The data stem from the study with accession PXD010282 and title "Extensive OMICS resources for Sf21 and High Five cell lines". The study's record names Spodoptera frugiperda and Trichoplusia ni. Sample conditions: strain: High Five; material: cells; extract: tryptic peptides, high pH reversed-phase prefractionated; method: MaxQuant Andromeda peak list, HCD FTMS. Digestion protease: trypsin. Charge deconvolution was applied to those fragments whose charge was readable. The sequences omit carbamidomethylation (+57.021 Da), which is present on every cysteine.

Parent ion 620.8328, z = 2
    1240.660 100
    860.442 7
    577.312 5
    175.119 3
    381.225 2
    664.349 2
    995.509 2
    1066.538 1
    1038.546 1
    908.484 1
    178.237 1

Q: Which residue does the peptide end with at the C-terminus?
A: Arginine (R)

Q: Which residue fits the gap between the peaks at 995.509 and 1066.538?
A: They sit 71.029 apart, and that matches alanine (A) (residue mass 71.037).

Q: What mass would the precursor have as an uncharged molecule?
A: Taking the proton mass 1.00728 off the m/z and then multiplying by 2 gives 1239.651 Da.

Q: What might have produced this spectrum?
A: (-17.03)-QLRPWPFSAR [confident]

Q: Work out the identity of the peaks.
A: 175.119 [y(1)+], 381.225 [b(3)+], 577.312 [y(5)+], 664.349 [b(5)+], 860.442 [y(7)+], 908.484 [b(7)+], 995.509 [b(8)+], 1066.538 [b(9)+], 1240.660 [precursor+]

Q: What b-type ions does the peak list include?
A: b3, b5, b7, b8 and b9.